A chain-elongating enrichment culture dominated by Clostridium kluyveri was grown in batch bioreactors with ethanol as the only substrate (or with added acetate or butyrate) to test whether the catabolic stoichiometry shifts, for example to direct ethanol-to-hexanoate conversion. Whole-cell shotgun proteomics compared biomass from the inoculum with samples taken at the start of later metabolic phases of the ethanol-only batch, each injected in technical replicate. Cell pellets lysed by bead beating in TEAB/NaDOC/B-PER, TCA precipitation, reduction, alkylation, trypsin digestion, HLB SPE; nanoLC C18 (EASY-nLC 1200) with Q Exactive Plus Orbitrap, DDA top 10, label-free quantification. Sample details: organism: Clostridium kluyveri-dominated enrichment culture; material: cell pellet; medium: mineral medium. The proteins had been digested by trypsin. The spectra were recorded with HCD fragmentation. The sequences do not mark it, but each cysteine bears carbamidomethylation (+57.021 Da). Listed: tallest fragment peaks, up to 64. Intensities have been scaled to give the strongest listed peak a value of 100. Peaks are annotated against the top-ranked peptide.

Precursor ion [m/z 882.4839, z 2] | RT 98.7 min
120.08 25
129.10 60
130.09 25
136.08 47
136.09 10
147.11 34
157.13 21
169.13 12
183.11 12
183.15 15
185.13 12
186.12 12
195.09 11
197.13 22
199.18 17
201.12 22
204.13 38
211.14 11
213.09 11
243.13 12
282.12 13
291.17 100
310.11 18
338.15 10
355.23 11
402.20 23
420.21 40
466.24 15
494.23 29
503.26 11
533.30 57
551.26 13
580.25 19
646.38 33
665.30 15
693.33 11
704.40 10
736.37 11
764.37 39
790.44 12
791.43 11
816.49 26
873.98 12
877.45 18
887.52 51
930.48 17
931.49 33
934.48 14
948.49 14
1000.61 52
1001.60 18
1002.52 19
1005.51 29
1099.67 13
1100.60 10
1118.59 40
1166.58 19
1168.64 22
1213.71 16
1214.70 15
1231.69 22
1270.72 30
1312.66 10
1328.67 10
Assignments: y1-H2O at 129.10, y1-NH3 at 130.09, y1 at 147.11, a2 at 157.13, b2 at 185.13, y2-H2O at 186.12, int GH at 195.09, y2 at 204.13, int LE at 243.13, y3 at 291.17, int N[+0.9840]GH at 310.11, int IAGI at 355.23, y4-H2O at 402.20, y4 at 420.21, a5 at 466.24, b5 at 494.23, b11^2 at 503.26, y5 at 533.30, b6 at 551.26, y6 at 646.38, b7 at 665.30, y14^2 at 704.40, a8 at 736.37, b8 at 764.37, y8 at 816.49, p-NH3^2 at 873.98, b9 at 877.45, y9 at 887.52, b10-H2O at 930.48, b10 at 948.49, y10 at 1000.61, b11 at 1005.51, y11 at 1099.67, b12 at 1118.59, y12 at 1213.71, b13 at 1231.69, y13 at 1270.72
Possible peptides:
1. ALN[+0.9840]GHGNVIAGIILESGK | 98%
Modified residues: deamidation on N3 | Precursor error: -2.6 ppm | Explained intensity: 69% | Backbone bonds with an ion: 15 of 17 | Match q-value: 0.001 | Residues whose order the peaks leave open: A1-L2, N3-G4